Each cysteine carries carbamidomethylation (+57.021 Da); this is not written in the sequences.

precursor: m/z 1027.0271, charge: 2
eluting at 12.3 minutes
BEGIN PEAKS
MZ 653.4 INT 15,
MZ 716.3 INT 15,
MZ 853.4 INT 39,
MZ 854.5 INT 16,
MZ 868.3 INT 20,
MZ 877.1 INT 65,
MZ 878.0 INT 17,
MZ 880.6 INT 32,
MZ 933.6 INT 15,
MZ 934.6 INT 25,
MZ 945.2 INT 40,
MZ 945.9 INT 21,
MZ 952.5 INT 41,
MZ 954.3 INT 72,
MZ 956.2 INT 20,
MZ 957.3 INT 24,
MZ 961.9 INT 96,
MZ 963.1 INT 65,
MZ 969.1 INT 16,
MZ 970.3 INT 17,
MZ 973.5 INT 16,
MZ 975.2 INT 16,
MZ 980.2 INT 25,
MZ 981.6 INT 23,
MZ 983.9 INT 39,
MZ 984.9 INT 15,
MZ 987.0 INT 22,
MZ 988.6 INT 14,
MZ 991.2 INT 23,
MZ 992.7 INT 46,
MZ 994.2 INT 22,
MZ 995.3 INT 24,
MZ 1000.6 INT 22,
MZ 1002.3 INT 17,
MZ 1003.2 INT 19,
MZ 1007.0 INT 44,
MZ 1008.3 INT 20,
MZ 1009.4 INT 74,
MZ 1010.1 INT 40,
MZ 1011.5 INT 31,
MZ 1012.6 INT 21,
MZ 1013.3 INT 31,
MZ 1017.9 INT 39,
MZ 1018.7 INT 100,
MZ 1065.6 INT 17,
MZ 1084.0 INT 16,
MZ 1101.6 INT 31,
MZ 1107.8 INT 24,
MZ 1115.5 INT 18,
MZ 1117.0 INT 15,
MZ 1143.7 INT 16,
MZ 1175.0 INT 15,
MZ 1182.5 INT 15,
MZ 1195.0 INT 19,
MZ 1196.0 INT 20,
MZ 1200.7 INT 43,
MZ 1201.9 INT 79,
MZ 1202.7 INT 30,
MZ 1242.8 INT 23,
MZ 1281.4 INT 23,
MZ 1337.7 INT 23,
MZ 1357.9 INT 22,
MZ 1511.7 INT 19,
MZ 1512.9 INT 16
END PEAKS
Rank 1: GKDLKETSEIVHNGNHFK
Match confidence: secure
Mods: none
Explained intensity: 28%
Bond coverage: 8 of 17
Protein: Fatty acid-binding protein, liver (FABP1, F6UL59)
Residues: 32-49
Taxon: Equus caballus
Measured neutral mass: 2052.040 Da
Residues the ladder does not order: G1-D3, L4-K5, E6-E9, N13-H16
Labelled peaks: b6-H2O at 653.4, y6 at 716.3, y7 at 853.4, y7 isotope at 854.5, y15++ at 877.1, b16++ at 880.6, y16++ or y8-H2O at 934.6, y8 at 952.5, b17++ at 954.3, b9 at 988.6, prec-H2O++ at 1017.9, y9 at 1065.6, b10 at 1101.6, b11-H2O at 1182.5, b11 at 1200.7, b12 at 1337.7, y13 at 1511.7, y13 isotope at 1512.9

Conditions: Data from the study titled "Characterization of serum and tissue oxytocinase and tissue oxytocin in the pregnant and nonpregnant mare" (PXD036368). Sample from Equus caballus. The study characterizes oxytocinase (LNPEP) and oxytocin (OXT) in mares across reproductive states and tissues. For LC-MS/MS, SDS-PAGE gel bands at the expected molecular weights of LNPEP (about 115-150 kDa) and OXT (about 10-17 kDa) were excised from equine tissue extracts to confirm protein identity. Digest: trypsin. These spectra were measured on Orbitrap Fusion. Fragments were measured at unit resolution, so match them within 0.5 m/z.